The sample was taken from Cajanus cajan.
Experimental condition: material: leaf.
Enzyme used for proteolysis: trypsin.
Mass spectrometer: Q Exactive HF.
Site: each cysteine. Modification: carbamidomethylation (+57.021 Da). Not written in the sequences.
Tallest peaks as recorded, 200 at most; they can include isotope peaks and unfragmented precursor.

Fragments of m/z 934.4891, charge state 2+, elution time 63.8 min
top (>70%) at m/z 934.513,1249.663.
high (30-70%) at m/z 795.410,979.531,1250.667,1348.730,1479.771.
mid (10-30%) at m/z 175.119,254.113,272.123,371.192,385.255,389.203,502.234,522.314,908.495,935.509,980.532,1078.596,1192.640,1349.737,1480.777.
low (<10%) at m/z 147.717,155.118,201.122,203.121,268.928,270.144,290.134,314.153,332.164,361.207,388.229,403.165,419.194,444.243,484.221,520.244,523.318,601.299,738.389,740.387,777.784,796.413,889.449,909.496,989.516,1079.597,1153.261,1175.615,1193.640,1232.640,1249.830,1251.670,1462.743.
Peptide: TSTVMVGNVAIGSEHPIR (almost certain, 99%)
Modified residues: none
Chemical formula: C79H134N24O26S
Matched intensity: 81%
Source protein: 4-hydroxy-3-methylbut-2-en-1-yl diphosphate synthase (ferredoxin), chloroplastic (KK1_038311, A0A151RCK5)
Residues: 87-104
Observed mass: 1866.964 Da
Interpreted peaks:
* 175.12 = y1
* 201.12 = int. TV
* 272.12 = b3-H2O
* 290.13 = b3
* 314.15 = int. TVM-H2O
* 332.16 = int. TVM
* 361.21 = a4
* 371.19 = b4-H2O
* 385.26 = y3
* 389.20 = b4
* 419.19 = int. STVM
* 502.23 = b5-H2O
* 520.24 = b5
* 522.31 = y4
* 523.32 = y4 M+1
* 601.30 = b6-H2O
* 738.39 = y6
* 740.39 = y14++
* 795.41 = y7
* 796.41 = y7 M+1
* 889.45 = b9
* 908.50 = y8
* 909.50 = y8 M+1
* 979.53 = y9
* 980.53 = y9 M+1
* 1078.60 = y10
* 1079.60 = y10 M+1
* 1175.62 = y11-NH3
* 1192.64 = y11
* 1193.64 = y11 M+1
* 1232.64 = y12-NH3
* 1249.66 = y12
* 1250.67 = y12 M+1
* 1251.67 = y12 M+2
* 1348.73 = y13
* 1349.74 = y13 M+1
* 1462.74 = y14-NH3
* 1479.77 = y14
* 1480.78 = y14 M+1